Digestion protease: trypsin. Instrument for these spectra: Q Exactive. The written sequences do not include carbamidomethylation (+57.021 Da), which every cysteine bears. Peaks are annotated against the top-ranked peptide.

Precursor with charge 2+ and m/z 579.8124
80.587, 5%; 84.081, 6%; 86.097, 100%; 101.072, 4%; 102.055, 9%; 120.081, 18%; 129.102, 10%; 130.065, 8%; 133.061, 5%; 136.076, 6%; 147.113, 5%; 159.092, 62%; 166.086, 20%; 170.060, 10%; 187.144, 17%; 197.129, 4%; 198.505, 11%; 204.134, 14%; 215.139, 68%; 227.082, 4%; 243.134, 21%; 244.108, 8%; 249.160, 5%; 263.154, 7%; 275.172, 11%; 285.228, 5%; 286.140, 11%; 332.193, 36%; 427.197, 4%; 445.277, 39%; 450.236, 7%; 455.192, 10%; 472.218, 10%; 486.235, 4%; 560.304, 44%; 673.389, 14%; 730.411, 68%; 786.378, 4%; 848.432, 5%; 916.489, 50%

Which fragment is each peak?
147.113 y1+
204.134 y2+
275.172 y3+
332.193 y4+
445.277 y5+
560.304 y6+
673.389 y7+
730.411 y8+
916.489 y9+
243.134 b2+
486.235 b4+
129.102 y1-H2O+
450.236 y9-NH3++
215.139 a2+
244.108 WG internal
286.140 GID internal
472.218 WGID internal
84.081 immonium K-NH3
86.097 immonium L/I
102.055 immonium E
159.092 immonium W

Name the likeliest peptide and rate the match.
LEWGIDLGAGK [confident]

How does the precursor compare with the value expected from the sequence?
The mass error is +1.9 ppm, as the calculated m/z is 579.8113.